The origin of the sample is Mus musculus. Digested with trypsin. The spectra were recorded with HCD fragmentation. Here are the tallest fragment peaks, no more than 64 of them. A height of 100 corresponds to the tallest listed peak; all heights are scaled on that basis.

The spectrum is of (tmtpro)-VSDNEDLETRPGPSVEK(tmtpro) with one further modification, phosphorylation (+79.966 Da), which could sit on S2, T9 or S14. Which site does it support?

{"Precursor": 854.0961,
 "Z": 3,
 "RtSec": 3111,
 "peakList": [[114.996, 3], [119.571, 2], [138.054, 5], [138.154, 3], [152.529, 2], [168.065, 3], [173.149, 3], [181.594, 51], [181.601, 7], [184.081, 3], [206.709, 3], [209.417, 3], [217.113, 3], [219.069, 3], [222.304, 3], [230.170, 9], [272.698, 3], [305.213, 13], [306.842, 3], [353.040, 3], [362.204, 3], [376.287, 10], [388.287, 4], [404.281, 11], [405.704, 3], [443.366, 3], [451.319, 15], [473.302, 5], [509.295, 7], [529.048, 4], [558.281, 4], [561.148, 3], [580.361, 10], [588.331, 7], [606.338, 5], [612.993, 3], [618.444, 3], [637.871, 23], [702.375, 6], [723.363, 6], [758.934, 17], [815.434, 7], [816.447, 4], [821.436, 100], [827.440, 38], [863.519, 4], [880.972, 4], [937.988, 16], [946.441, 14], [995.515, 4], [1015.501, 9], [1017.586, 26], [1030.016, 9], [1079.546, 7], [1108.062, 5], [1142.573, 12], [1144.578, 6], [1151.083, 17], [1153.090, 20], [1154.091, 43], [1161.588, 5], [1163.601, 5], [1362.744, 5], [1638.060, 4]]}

Ion evidence (y9^2+ at 637.871, y11^2+ at 758.934 and y14^2+ at 937.988) fits S2, not T9. Ion evidence (y9^2+ at 637.871, y11^2+ at 758.934 and y7 at 1017.586) fits S2, not S14. The site is S2, and the peptide is written (tmtpro)-VS(ph)DNEDLETRPGPSVEK(tmtpro).

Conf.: 99%
Peaks accounted for: 305.213 (tag ion), 376.287 (a1), 404.281 (b1), 451.319 (y1), 473.302 (b2-H3PO4), 509.295 (y7^2+), 580.361 (y2), 588.331 (b3-H3PO4), 637.871 (y9^2+), 702.375 (b4-H3PO4), 723.363 (b10-H3PO4^2+), 758.934 (y11^2+), 816.447 (y12^2+), 821.436 (precursor-H3PO4^3+), 863.519 (y5), 880.972 (y13^2+), 937.988 (y14^2+), 946.441 (b6-H3PO4), 1017.586 (y7), 1030.016 (y16-H3PO4^2+)